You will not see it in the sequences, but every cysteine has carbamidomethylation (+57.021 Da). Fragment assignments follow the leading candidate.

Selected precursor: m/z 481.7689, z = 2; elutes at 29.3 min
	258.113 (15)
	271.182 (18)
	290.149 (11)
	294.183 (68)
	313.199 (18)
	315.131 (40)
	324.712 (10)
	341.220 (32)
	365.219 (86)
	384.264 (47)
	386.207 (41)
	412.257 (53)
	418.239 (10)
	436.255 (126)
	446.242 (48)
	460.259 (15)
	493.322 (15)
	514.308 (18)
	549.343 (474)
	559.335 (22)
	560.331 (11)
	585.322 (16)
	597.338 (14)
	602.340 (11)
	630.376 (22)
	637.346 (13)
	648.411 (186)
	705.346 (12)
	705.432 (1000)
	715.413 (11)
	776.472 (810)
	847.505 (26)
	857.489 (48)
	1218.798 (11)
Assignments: y2 +FK at 294.183; y3 +A at 365.219; y4 +A at 436.255; y5 +I at 549.343; y6 +V at 648.411; y6^2+ at 324.712; y7 +G at 705.432; y8 +A at 776.472; y9 +A at 847.505; b3 +DAA at 258.113; b4 +G at 315.131; internal-AAF at 290.149; internal-AGVI at 341.220
Assignment: DAAGVIAAFK
Posterior probability: 99%
Modifications: none; Molecular formula: C44H71N11O13; Calculated monoisotopic mass: 961.5233 Da; Error: -0.0 ppm; Share of listed intensity explained: 86%; Backbone bonds with an ion: 8 of 9; Taxon: Phytophthora nicotianae; Observed mass: 961.523 Da; Residues the ladder does not order: F9-K10

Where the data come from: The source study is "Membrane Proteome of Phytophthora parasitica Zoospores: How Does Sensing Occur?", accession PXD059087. Sample origin: Phytophthora nicotianae. Sample conditions: material: zoospore flagella membrane fraction; time: zoospore stage; medium: V8 liquid medium, then 2% water agar for 7 days, zoospores released in water; extract: membrane-enriched (Mem-PER), SDS-PAGE gel band in-gel tryptic digest. Cleaved with trypsin. Data were collected on timsTOF Pro.